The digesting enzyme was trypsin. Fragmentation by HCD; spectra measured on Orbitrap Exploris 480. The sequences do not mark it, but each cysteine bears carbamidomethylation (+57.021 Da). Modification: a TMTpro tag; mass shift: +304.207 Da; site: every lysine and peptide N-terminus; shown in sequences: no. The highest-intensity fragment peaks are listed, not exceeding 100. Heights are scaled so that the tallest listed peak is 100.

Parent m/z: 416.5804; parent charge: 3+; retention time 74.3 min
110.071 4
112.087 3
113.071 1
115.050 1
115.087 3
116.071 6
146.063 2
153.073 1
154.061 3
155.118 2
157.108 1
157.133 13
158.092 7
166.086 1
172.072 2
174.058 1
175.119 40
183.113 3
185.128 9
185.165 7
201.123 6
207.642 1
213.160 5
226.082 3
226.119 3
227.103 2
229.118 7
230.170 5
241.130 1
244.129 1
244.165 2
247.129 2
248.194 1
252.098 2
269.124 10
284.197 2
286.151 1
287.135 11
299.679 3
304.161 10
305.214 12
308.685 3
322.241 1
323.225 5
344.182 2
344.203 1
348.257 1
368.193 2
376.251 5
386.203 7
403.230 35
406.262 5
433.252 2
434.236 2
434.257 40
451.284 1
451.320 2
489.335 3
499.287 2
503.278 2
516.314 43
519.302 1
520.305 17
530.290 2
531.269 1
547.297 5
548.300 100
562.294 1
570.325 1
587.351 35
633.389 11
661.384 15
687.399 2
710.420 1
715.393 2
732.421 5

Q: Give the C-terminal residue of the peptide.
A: That is arginine (R).

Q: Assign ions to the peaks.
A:
  112.087 imm R-17
  157.108 y1-18
  157.133 IA-28 internal
  158.092 y1-17
  175.119 y1
  185.128 IA internal
  185.165 IV-28 internal
  201.123 VE-28 internal
  213.160 IV internal
  229.118 VE internal
  284.197 AIV internal
  286.151 y2-18
  287.135 y2-17
  304.161 y2
  305.214 intact tag
  386.203 y3-17
  403.230 y3
  406.262 a1
  434.257 b1
  499.287 y4-17
  516.314 y4
  520.305 a2
  530.290 b2-18
  531.269 b2-17
  548.300 b2
  570.325 y5-17
  587.351 y5
  633.389 a3
  661.384 b3
  715.393 b4-17
  732.421 b4

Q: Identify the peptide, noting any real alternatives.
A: ENIAIVER (0.99)

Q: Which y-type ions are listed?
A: y1, y2, y3, y4 and y5.

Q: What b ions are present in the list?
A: b1, b2, b3 and b4.

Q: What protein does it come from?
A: Myosin-6 (MYH6, P13533), residues 1671 to 1678 (not unique: other genes encoding it, 1).